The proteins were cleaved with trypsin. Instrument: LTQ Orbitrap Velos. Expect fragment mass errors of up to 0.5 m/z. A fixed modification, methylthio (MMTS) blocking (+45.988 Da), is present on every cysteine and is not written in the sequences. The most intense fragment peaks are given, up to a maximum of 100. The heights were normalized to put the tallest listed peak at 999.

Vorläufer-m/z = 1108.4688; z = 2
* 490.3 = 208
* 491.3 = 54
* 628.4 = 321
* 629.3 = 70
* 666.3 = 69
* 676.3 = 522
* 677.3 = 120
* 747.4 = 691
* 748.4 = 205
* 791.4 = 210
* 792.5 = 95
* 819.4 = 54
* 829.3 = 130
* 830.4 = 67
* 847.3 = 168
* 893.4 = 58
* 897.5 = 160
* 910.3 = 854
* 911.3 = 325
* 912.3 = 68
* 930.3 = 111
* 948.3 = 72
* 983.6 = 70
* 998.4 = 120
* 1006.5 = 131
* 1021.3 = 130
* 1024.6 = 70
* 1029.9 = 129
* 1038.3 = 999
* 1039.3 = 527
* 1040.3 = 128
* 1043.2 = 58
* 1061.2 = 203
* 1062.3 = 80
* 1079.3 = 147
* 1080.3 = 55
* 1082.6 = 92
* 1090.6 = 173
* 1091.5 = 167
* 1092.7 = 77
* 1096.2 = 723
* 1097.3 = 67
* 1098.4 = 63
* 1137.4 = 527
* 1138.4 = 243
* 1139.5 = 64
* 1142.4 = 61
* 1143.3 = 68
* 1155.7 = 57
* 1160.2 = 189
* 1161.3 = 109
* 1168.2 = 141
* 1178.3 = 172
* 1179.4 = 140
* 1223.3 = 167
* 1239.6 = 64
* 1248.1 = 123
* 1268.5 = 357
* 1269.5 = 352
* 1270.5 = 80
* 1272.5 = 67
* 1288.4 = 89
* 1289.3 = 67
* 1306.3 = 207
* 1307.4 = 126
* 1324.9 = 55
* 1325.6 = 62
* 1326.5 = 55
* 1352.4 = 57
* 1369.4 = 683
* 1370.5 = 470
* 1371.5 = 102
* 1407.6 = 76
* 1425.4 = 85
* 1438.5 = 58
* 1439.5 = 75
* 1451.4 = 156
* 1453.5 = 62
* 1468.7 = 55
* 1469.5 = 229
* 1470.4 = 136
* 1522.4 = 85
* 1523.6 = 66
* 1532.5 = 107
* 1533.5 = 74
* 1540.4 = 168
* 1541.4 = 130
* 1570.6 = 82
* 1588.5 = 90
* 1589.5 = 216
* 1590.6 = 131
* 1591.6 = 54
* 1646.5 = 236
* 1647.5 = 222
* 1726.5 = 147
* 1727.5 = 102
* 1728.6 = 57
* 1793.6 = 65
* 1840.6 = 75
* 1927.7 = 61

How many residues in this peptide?
The peptide is 19 residues long.

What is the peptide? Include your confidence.
YSGDFGGYTMVQYAWNSNR
Confidence: probable, 90%

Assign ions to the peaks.
1038.3	y8
910.3	y7
747.4	y6
1369.4	y11
1039.3	y8 isotope
1137.4	y9
676.3	y5
1370.5	y11 isotope
1268.5	y10
1269.5	y10 isotope
911.3	y7 isotope
1138.4	y9 isotope
1646.5	y14
1469.5	b13
1647.5	y14 isotope
1589.5	y13
490.3	y4
1306.3	b12
748.4	y6 isotope
1061.2	b10-H2O
1160.2	b11-H2O
1178.3	b11
1540.4	b14
847.3	b8
897.5	y15++
1451.4	b13-H2O
1726.5	b15
1079.3	b10
1179.4	b11 isotope
1470.4	b13 isotope
1590.6	y13 isotope
1021.3	y8-NH3
1541.4	b14 isotope
829.3	b8-H2O
1307.4	b12 isotope
677.3	y5 isotope
930.3	b9-H2O
1161.3	b11-H2O isotope
1532.5	y12
1727.5	b15 isotope
1288.4	b12-H2O
1522.4	b14-H2O
1062.3	b10-H2O isotope
1840.6	b16
1533.5	y12 isotope
948.3	b9
983.6	y17++
666.3	b7-H2O
830.4	b8-H2O isotope
1793.6	y15
1927.7	b17
893.4	y7-NH3
1352.4	y11-NH3
1080.3	b10 isotope
491.3	y4 isotope

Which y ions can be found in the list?
y4, y5, y6, y7, y8, y9, y10, y11, y12, y13, y14, y15 and y17.